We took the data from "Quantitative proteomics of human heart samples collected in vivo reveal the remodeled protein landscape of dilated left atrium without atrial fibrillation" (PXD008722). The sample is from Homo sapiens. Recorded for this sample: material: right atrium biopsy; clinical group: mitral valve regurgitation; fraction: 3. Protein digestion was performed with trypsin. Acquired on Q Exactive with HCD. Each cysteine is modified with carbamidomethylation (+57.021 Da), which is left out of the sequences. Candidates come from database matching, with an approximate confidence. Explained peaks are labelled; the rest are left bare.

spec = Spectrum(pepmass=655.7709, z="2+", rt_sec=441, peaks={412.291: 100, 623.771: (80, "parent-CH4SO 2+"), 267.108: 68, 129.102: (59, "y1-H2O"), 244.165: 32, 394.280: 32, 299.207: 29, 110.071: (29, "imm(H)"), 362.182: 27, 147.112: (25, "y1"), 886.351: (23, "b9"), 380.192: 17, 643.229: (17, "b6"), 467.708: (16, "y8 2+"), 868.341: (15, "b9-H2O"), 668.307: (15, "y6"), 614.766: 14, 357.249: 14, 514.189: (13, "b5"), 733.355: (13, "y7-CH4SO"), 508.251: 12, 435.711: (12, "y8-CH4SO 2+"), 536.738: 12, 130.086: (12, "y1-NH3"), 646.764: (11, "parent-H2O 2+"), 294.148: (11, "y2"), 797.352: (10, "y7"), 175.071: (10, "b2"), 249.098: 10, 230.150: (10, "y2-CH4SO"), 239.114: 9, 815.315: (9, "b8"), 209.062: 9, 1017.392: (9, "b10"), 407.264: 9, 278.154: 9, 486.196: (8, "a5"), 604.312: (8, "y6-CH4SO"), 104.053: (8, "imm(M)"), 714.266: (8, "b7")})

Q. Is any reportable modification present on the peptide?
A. Yes, the peptide has oxidation on M11.

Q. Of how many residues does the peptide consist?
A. It has 12 residues.

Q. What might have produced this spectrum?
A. SSSDHEATAMM(ox)K (confidence 0.95); or SSSDHEATAM(ox)MK (confidence 0.05)
Positional isomers that this scan does not fully resolve.